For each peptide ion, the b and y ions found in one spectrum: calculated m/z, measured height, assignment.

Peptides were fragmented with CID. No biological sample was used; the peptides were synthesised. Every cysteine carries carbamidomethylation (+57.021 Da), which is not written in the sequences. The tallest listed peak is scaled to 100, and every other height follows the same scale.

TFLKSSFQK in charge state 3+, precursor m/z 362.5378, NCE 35
138.089 1 y(2)++
147.113 1 y(1)
211.624 1 y(3)++
245.655 1 b(4)++
249.123 14 b(2)
275.171 1 y(2)
298.656 1 y(5)++
332.687 1 b(6)++
362.207 1 b(3)
362.703 1 y(6)++
406.221 1 b(7)++
419.245 100 y(7)++
422.240 2 y(3)
470.250 1 b(8)++
490.302 1 b(4)
492.779 21 y(8)++
509.272 1 y(4)
577.334 2 b(5)
596.304 8 y(5)
664.366 1 b(6)
724.399 1 y(6)
811.435 1 b(7)
837.483 1 y(7)

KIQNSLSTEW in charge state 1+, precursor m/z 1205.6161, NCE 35
334.140 1 y(2)
370.245 1 b(3)
435.187 1 y(3)
484.288 5 b(4)
522.219 2 y(4)
571.320 4 b(5)
635.304 2 y(5)
684.404 23 b(6)
722.336 1 y(6)
771.436 16 b(7)
836.378 10 y(7)
872.484 20 b(8)
964.437 4 y(8)
1001.526 100 b(9)
1077.521 1 y(9)

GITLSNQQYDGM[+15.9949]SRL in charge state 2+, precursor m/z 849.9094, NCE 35
272.160 7 b(3)
288.203 6 y(2)
375.235 28 y(3)
385.245 5 b(4)
429.195 1 y(7)++
472.277 9 b(5)
493.224 1 y(8)++
522.270 10 y(4)
557.253 1 y(9)++
579.292 71 y(5)
586.320 6 b(6)
614.275 5 y(10)++
657.791 18 y(11)++
694.319 100 y(6)
714.333 55 y(12)++
714.378 55 b(7)
764.857 95 y(13)++
784.362 73 b(14)++
821.399 2 y(14)++
842.437 3 b(8)
857.382 77 y(7)
985.441 86 y(8)
1005.500 30 b(9)
1113.499 46 y(9)
1120.527 35 b(10)
1177.548 4 b(11)
1227.542 59 y(10)
1314.574 86 y(11)
1324.584 17 b(12)
1411.616 6 b(13)
1427.658 8 y(12)
1528.706 2 y(13)
1567.717 1 b(14)

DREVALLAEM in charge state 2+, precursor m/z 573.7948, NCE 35
272.135 1 b(2)
279.101 14 y(2)
286.145 1 b(5)++
342.687 1 b(6)++
350.138 24 y(3)
399.229 8 b(7)++
401.178 1 b(3)
434.748 28 b(8)++
463.222 36 y(4)
499.269 100 b(9)++
571.283 1 b(5)
576.306 1 y(5)
647.343 7 y(6)
684.367 58 b(6)
746.412 3 y(7)
797.452 82 b(7)
868.489 59 b(8)
875.454 1 y(8)
997.531 43 b(9)
1031.555 1 y(9)

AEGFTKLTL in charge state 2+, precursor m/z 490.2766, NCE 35
201.087 33 b(2)
233.150 16 y(2)
258.108 6 b(3)
288.192 2 y(5)++
346.234 3 y(3)
374.205 1 b(7)++
390.237 4 y(7)++
405.177 16 b(4)
424.729 37 b(8)++
454.758 6 y(8)++
474.329 11 y(4)
506.225 5 b(5)
575.376 34 y(5)
634.320 4 b(6)
722.445 9 y(6)
747.404 20 b(7)
779.466 100 y(7)
848.451 39 b(8)

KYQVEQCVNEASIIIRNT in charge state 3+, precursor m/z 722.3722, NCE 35
210.616 1 b(3)++
234.108 3 y(2)
252.150 1 y(4)++
260.150 1 b(4)++
292.166 1 b(2)
308.692 1 y(5)++
365.235 1 y(6)++
390.210 17 y(3)
408.751 1 y(7)++
420.224 2 b(3)
444.269 1 y(8)++
468.716 1 b(7)++
503.294 30 y(4)
508.790 1 y(9)++
518.250 2 b(8)++
519.293 7 b(4)
565.812 1 y(10)++
575.271 4 b(9)++
615.346 1 y(11)++
616.378 44 y(5)
639.793 11 b(10)++
648.335 6 b(5)
675.311 23 b(11)++
695.361 2 y(12)++
729.462 9 y(6)
759.391 1 y(13)++
775.369 26 b(13)++
776.394 8 b(6)
816.494 17 y(7)
823.912 7 y(14)++
831.911 51 b(14)++
873.446 2 y(15)++
887.531 6 y(8)
888.453 35 b(15)++
936.424 2 b(7)
937.475 2 y(16)++
966.504 100 b(16)++
1016.573 1 y(9)
1019.007 1 y(17)++
1023.525 17 b(17)++
1035.493 6 b(8)
1130.616 3 y(10)
1149.536 2 b(9)
1229.685 1 y(11)
1278.578 1 b(10)
1349.615 2 b(11)
1389.715 1 y(12)
1436.647 1 b(12)
1517.774 1 y(13)
1549.732 1 b(13)
1662.816 1 b(14)

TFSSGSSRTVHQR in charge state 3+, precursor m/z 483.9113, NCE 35
152.092 1 y(2)++
175.119 12 y(1)
220.622 1 y(3)++
249.123 20 b(2)
270.156 1 y(4)++
303.178 1 y(2)
336.155 3 b(3)
405.691 36 b(8)++
423.187 3 b(4)
440.236 34 y(3)
442.246 3 y(7)++
456.215 2 b(9)++
480.209 1 b(5)
485.762 1 y(8)++
514.273 14 y(9)++
557.789 16 y(10)++
567.241 1 b(6)
574.278 2 b(11)++
601.305 100 y(11)++
640.353 3 y(5)
654.273 11 b(7)
674.839 6 y(12)++
796.454 1 y(6)
810.374 1 b(8)
911.422 1 b(9)
970.518 1 y(8)
1027.539 1 y(9)
1147.549 1 b(11)

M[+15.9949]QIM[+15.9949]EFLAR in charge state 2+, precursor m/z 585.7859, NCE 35
175.119 18 y(1)
246.156 34 y(2)
276.101 38 b(2)
318.179 2 y(5)++
359.240 29 y(3)
389.185 38 b(3)
448.239 13 y(7)++
506.309 34 y(4)
512.268 16 y(8)++
536.221 29 b(4)
635.351 34 y(5)
665.263 12 b(5)
782.387 100 y(6)
812.332 10 b(6)
895.471 97 y(7)
925.416 18 b(7)
996.453 24 b(8)
1023.529 12 y(8)

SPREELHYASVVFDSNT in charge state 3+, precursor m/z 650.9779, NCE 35
185.092 1 b(2)
234.108 2 y(2)
300.143 1 b(5)++
321.140 1 y(3)
341.193 1 b(3)
425.214 20 b(7)++
436.167 2 y(4)
470.236 1 b(4)
506.746 22 b(8)++
542.265 24 b(9)++
583.236 12 y(5)
585.781 12 b(10)++
599.278 15 b(5)
620.286 4 y(11)++
635.315 30 b(11)++
682.304 3 y(6)
684.849 49 b(12)++
712.362 3 b(6)
741.349 1 y(13)++
758.383 48 b(13)++
781.373 2 y(7)
805.870 1 y(14)++
815.897 100 b(14)++
849.421 4 b(7)
859.413 69 b(15)++
916.434 53 b(16)++
932.447 1 y(16)++
939.442 1 y(9)
1012.485 1 b(8)
1083.522 3 b(9)
1102.505 1 y(10)
1170.554 1 b(10)
1269.622 1 b(11)
1368.691 1 b(12)

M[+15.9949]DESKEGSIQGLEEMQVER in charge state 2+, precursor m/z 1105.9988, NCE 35
392.112 5 b(3)
403.230 7 y(3)
479.144 7 b(4)
497.213 1 b(9)++
531.289 9 y(4)
545.763 1 y(9)++
561.243 1 b(10)++
607.239 4 b(5)
646.295 1 b(12)++
662.329 30 y(5)
666.335 1 y(11)++
736.282 16 b(6)
738.362 1 y(13)++
775.338 2 b(14)++
791.372 33 y(6)
793.303 9 b(7)
866.930 11 y(15)++
880.335 4 b(8)
910.446 53 y(16)++
920.414 48 y(7)
954.422 1 b(17)++
974.968 100 y(17)++
993.419 15 b(9)
1033.498 21 y(8)
1090.520 83 y(9)
1121.478 6 b(10)
1178.499 2 b(11)
1218.578 49 y(10)
1291.583 10 b(12)
1331.662 27 y(11)
1418.694 17 y(12)
1420.626 16 b(13)
1475.716 69 y(13)
1549.669 7 b(14)
1604.758 43 y(14)
1680.709 3 b(15)
1732.853 3 y(15)
1808.768 2 b(16)
1819.885 2 y(16)
1907.836 2 b(17)
1948.928 1 y(17)

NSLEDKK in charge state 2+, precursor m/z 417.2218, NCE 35
147.113 13 y(1)
202.082 25 b(2)
260.142 2 y(4)++
275.208 100 y(2)
315.166 31 b(3)
316.684 5 y(5)++
344.169 2 b(6)++
360.200 32 y(6)++
390.235 25 y(3)
444.209 10 b(4)
519.277 44 y(4)
559.236 73 b(5)
632.361 70 y(5)
687.331 5 b(6)
719.393 15 y(6)

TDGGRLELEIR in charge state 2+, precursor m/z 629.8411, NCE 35
217.082 1 b(2)
244.117 1 b(5)++
274.103 1 b(3)
288.203 56 y(2)
330.190 1 y(5)++
331.125 1 b(4)
365.180 1 b(7)++
417.246 2 y(3)
421.722 1 b(8)++
486.243 1 b(9)++
487.226 4 b(5)
493.293 2 y(8)++
521.804 100 y(9)++
530.330 12 y(4)
542.785 2 b(10)++
579.317 10 y(10)++
600.310 7 b(6)
659.372 3 y(5)
729.353 11 b(7)
772.456 7 y(6)
842.437 4 b(8)
928.557 2 y(7)
971.479 64 b(9)
985.579 1 y(8)
1042.600 1 y(9)
1084.563 8 b(10)

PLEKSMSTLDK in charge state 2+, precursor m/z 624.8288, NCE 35
211.144 17 b(2)
262.140 13 y(2)
278.160 1 b(5)++
282.155 1 y(5)++
340.187 28 b(3)
375.224 6 y(3)
387.197 15 b(7)++
468.282 22 b(4)
476.271 9 y(4)
494.263 4 b(9)++
519.760 16 y(9)++
551.776 15 b(10)++
555.314 7 b(5)
563.304 17 y(5)
576.302 39 y(10)++
686.354 9 b(6)
694.344 19 y(6)
773.386 6 b(7)
781.376 100 y(7)
874.434 9 b(8)
909.471 46 y(8)
987.518 17 b(9)
1038.514 63 y(9)
1102.545 30 b(10)
1151.598 5 y(10)

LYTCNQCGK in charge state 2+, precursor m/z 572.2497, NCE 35
204.134 3 y(2)
277.155 20 b(2)
303.637 1 y(5)++
364.165 8 y(3)
378.202 8 b(3)
383.652 1 y(6)++
434.176 48 y(7)++
492.223 5 y(4)
515.708 17 y(8)++
538.233 2 b(4)
606.266 12 y(5)
652.276 1 b(5)
766.297 19 y(6)
780.334 2 b(6)
867.345 100 y(7)
940.365 3 b(7)
997.387 2 b(8)
1030.408 3 y(8)